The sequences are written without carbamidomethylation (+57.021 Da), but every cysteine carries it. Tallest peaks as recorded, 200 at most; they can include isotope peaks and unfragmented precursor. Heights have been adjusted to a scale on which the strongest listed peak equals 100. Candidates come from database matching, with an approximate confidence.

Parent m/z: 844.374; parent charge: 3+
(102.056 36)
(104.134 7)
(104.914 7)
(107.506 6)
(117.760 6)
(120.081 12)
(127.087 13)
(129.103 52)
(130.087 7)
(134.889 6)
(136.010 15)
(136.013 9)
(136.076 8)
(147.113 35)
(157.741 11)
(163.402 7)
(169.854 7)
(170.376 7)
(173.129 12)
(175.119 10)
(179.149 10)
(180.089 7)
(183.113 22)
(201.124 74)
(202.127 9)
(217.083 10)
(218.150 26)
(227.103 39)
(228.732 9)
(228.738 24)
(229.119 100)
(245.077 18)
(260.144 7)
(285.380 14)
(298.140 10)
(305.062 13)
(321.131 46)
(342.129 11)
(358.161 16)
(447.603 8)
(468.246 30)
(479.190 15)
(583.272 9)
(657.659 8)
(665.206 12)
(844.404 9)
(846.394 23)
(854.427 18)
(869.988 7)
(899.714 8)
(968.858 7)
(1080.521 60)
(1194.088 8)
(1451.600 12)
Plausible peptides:
#1 LDESEQGYREEDPEASIDSYAK [0.90]
PTMs: none
Elemental formula: C106H159N27O45
Calculated monoisotopic mass: 2530.0983 Da
Explained intensity: 60%
Bond coverage: 8 of 21
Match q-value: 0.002
Taxon: Mus musculus
Specificity: one end was not made by the enzyme
Residues the ladder does not order: L1-D2, S4-D12, P13-E14, A15-I17, S19-Y20
Labelled peaks: b2 = 229.119; a2 = 201.124; y10 = 1080.521; y1-H2O = 129.103; int(PE) = 227.103; Imm-E = 102.056; y1 = 147.113; y4 = 468.246; y2 = 218.150; int(DE) = 245.077; y8 = 854.427; b3 = 358.161; b12 = 1451.600; int(EDP) = 342.129; int(ES) = 217.083; int(PEA) = 298.140; a2 M+1 = 202.127; y5 = 583.272; Imm-Y = 136.076; y1-NH3 = 130.087

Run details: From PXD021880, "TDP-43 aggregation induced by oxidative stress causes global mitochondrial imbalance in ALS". The sample is from Mus musculus. The enzyme used for digestion was trypsin. Source instrument: Q Exactive HF. Where isotope peaks gave a fragment's charge, it was converted to its singly charged m/z.